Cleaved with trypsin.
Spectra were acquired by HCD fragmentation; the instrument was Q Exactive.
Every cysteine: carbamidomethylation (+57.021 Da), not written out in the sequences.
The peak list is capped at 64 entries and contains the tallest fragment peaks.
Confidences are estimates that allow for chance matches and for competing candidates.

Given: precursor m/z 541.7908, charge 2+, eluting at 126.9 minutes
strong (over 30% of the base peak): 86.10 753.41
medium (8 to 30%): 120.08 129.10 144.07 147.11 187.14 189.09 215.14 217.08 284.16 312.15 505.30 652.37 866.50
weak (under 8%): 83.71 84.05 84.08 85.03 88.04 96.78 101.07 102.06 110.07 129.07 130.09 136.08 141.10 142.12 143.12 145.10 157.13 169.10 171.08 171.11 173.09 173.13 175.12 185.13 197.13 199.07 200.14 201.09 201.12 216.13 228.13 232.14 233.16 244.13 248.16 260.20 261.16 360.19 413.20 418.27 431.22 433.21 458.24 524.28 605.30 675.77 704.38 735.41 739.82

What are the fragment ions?
84.08 imm K-NH3; 86.10 imm L/I; 88.04 a1; 120.08 imm F; 129.10 y1-H2O; 130.09 y1-NH3; 147.11 y1; 187.14 int(TI-CO); 189.09 a2; 197.13 int(TI-H2O); 199.07 b2-H2O; 215.14 int(TI); 217.08 b2; 260.20 y2; 312.15 b3-H2O; 413.20 b4-H2O; 418.27 y4; 431.22 b4; 505.30 y5; 652.37 y6; 735.41 y7-H2O; 753.41 y7; 866.50 y8

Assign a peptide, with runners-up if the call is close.
* DTITFSGTLK [near certain, 99%]

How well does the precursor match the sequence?
Calculation gives m/z 541.7900, hence an error of +1.4 ppm.

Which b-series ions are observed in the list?
b2 and b4.